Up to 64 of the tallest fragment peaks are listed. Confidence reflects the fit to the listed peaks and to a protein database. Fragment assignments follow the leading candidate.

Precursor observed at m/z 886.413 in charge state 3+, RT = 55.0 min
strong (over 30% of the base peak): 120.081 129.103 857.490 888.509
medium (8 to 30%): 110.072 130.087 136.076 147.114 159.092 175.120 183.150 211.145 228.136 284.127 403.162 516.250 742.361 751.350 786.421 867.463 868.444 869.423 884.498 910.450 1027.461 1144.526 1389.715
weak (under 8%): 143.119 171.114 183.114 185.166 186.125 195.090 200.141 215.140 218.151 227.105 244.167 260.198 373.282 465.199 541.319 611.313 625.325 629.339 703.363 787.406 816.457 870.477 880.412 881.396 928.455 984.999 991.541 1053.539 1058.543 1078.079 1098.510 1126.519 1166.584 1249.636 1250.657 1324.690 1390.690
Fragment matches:
ion	m/z
y1	147.114
y2	218.151
y7	751.350
y9	1027.461
y10	1098.510
b6	742.361
b8	928.455
b10	1144.526
y1-H2O	129.103
y1-NH3	130.087
y2-H2O	200.141
b8-H2O	910.450
b10-H2O	1126.519
p-H2O+++	880.412
Imm-H	110.072
Imm-F	120.081
Imm-Y	136.076
Leading candidate: AYHEQLSVSEITNSAFEPSSMMAK
Conf.: highly likely, 90%
Other candidates: nothing close
Monoisotopic mass: 2656.2149 Da
Share of listed intensity explained: 32%
Backbone bonds with an ion: 8 of 23
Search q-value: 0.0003

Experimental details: The digest was prepared with trypsin. The data were collected using HCD fragmentation.